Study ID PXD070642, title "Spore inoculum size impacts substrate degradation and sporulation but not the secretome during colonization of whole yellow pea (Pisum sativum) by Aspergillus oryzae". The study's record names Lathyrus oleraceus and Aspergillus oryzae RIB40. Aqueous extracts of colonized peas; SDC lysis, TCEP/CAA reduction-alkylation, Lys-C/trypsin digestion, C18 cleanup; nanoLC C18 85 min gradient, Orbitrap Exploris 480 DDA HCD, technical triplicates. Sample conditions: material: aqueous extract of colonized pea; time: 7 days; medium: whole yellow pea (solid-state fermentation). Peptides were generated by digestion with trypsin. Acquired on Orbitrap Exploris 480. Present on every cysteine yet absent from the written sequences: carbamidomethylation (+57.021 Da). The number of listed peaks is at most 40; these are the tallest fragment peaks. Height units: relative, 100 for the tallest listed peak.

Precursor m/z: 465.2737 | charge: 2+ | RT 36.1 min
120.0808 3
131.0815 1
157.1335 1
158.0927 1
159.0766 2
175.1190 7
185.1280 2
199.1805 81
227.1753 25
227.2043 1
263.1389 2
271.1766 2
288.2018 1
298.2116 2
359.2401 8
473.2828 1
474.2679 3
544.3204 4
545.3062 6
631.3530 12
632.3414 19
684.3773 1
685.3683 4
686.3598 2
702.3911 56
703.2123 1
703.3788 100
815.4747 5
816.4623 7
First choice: LIASAN[Deamidated]AIR, probability 95%
PTMs: deamidation on N6; Elemental formula: C40H72N12O13; Calculated monoisotopic mass: 928.5342 Da; Precursor mass error: -1.4 ppm; Bond coverage: 8 of 8; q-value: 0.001; Precursor neutral mass: 928.533 Da; Order not fixed by the main ion series: none
Fragment ions:
131.0815	int. AS-CO
157.1335	int. IA-CO
158.0927	y(1)-NH3
159.0766	int. AS
175.1190	y(1)
185.1280	int. IA
199.1805	a(2)
227.1753	b(2)
271.1766	y(2)-NH3
288.2018	y(2)
298.2116	b(3)
359.2401	y(3)
474.2679	y(4)
545.3062	y(5)
632.3414	y(6)
685.3683	y(7)-H2O
686.3598	y(7)-NH3
703.3788	y(7)
816.4623	y(8)